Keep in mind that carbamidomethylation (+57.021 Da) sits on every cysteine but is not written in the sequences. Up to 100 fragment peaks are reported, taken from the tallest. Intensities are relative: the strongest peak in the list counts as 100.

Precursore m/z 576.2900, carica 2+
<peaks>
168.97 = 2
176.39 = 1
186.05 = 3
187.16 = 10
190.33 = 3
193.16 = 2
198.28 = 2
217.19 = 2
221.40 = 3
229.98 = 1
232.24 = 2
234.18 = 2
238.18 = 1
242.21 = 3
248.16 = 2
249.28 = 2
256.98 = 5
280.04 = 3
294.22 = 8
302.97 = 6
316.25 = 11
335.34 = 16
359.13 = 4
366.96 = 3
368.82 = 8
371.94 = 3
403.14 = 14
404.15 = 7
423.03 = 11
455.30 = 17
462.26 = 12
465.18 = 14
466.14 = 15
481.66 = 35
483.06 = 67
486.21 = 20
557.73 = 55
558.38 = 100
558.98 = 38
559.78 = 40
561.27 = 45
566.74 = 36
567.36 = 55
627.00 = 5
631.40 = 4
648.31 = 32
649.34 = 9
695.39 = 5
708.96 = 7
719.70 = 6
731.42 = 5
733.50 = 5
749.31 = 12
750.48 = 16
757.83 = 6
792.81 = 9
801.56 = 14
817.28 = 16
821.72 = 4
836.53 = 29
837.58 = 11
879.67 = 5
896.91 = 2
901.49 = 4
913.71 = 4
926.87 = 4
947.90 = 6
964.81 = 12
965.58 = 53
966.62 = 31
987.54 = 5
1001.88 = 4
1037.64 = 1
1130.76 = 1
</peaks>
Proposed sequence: SVESTSPEPSK(+4.03) (confidence 99%)
Theoretical neutral mass: 1150.5656 Da; Precursor mass error: -0.1 ppm; Backbone bonds with an ion: 7 of 10; Residues whose order the peaks leave open: S1-V2, P7-E8, S10-K11
Fragment ions:
483.06	y(9) 2+
567.36	prec-H2O 2+
965.58	y(9)
561.27	y(5)
648.31	y(6)
966.62	y(9) isotope
836.53	y(8)
486.21	b(5)-H2O
335.34	y(3)
817.28	b(8)
403.14	b(4)
749.31	y(7)
316.25	b(3)
837.58	y(8) isotope
187.16	b(2)
649.34	y(6) isotope
731.42	y(7)-H2O
168.97	b(2)-H2O
238.18	y(2)

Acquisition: Taxon: Homo sapiens. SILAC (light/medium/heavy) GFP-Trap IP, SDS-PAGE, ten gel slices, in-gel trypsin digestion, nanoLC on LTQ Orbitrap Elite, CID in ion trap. Sample conditions: strain: Flp-In T-REx 293; material: cells; time: 3 h induction. Proteolysis was carried out with trypsin. The peptides were measured on LTQ Orbitrap Elite. Fragment tolerance: 0.5 m/z.